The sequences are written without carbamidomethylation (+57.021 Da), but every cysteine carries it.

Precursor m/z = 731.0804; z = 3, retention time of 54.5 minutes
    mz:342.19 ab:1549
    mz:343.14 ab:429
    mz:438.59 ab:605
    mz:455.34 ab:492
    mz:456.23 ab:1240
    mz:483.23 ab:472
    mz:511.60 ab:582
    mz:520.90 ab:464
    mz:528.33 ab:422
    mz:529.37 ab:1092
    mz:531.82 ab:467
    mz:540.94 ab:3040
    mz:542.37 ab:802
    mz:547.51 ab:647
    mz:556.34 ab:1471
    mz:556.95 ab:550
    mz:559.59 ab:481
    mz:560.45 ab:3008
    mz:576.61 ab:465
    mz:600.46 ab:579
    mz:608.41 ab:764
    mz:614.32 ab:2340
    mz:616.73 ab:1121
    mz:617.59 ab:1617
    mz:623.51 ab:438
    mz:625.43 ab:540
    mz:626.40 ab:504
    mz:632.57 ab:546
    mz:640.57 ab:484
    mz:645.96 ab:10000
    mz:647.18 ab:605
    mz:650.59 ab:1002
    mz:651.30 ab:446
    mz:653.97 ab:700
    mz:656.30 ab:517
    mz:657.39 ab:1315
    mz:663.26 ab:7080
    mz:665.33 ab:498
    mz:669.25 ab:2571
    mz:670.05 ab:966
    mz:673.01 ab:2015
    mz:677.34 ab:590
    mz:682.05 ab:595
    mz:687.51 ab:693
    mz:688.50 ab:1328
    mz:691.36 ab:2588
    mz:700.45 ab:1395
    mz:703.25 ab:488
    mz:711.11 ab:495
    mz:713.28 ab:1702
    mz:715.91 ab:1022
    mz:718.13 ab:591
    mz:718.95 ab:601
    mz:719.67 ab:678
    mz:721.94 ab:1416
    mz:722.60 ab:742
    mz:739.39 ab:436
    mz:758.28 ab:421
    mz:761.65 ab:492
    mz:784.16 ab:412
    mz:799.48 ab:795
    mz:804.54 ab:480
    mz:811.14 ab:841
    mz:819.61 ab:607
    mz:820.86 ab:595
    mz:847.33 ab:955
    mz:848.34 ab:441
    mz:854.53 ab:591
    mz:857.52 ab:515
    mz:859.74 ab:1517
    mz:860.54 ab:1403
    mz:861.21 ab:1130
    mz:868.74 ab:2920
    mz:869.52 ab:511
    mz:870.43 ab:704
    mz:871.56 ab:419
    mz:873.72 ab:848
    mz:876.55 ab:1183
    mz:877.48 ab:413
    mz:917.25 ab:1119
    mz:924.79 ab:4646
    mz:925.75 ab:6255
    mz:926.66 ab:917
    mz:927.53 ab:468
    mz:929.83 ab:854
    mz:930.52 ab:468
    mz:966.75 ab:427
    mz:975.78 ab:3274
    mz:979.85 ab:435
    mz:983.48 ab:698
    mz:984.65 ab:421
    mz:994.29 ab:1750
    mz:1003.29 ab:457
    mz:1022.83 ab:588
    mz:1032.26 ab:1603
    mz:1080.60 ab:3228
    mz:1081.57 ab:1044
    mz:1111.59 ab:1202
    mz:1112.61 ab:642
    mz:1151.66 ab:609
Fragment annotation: y2 = 342.19 | y5 = 625.43 | y7 = 854.53 | y8 = 983.48 | y9 = 1080.60 | y9^2 = 540.94 | y10 = 1151.66 | y14^2 = 804.54 | y15^2 = 868.74 | y17^2 = 975.78 | y18^2 = 1032.26 | b4 = 456.23 | b7 = 799.48 | b10 = 1111.59 | b12^2 = 669.25 | b17^2 = 925.75 | b18^2 = 994.29 | b18^3 = 663.26 | b10^2 or a5 = 556.34 | y8 iso1 = 984.65 | y9 iso1 = 1081.57 | b10 iso1 = 1112.61
Call: KIVDQNTKLAPETKAVIHW
Match probability: 99%
Formula: C100H163N27O28
Precursor mass error: +1.5 ppm
Matched intensity: 36%
Bonds covered: 12 of 18
Protein: Carboxypeptidase E (CPE, P16870)
Position in protein: 217-235
Organism: Homo sapiens
Observed mass: 2190.219 Da

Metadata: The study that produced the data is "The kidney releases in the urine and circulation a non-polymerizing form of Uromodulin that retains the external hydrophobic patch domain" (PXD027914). Sample source (organism): Homo sapiens. The protease here was chymotrypsin. Acquired with CID fragmentation. Fragment m/z values are accurate only to about 0.5.